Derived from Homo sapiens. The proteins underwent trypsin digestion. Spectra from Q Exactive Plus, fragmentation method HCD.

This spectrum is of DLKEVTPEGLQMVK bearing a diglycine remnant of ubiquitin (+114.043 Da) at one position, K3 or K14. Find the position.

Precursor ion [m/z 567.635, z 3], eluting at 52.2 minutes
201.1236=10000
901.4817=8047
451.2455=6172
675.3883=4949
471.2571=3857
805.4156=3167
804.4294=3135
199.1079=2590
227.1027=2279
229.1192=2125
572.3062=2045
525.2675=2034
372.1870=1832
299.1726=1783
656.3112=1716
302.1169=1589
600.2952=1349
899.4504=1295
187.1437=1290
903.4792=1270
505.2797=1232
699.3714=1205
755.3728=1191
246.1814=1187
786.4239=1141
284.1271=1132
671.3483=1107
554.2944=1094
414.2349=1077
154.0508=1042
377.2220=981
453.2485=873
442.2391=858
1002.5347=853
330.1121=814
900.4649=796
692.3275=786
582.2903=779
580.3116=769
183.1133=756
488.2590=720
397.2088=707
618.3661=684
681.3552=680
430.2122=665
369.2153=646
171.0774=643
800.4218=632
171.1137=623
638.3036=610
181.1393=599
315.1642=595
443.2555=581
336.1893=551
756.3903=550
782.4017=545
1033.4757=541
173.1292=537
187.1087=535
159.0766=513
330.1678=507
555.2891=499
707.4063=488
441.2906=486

K3 fits y8²⁺ at 451.2455, y6 at 675.3883 and y8 at 901.4817; the alternative, K14, fails to. The modified site is K3, giving DLK[GG]EVTPEGLQMVK.

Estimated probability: 0.99
Fragment annotation: y2 (246.1814), y3 (377.2220), y4 (505.2797), y5 (618.3661), y6 (675.3883), y7 (804.4294), y8 (901.4817), y8²⁺ (451.2455), y9 (1002.5347), b2 (229.1192), b3 (471.2571), b4 (600.2952), b5 (699.3714), b6 (800.4218), y4-NH3 (488.2590), y7-H2O (786.4239), y8-H2O²⁺ (442.2391), b3-H2O (453.2485), b4-H2O (582.2903), b5-H2O (681.3552), b6-H2O (782.4017), a2 (201.1236), a4 (572.3062), internal GL (171.1137), internal TP (199.1079), internal PE (227.1027), internal PEG (284.1271), internal GLQ (299.1726), internal EVT (330.1678), internal K[GG]E (372.1870), internal PEGL (397.2088), internal GLQM (430.2122), internal PEGLQ (525.2675), internal PEGLQM (656.3112)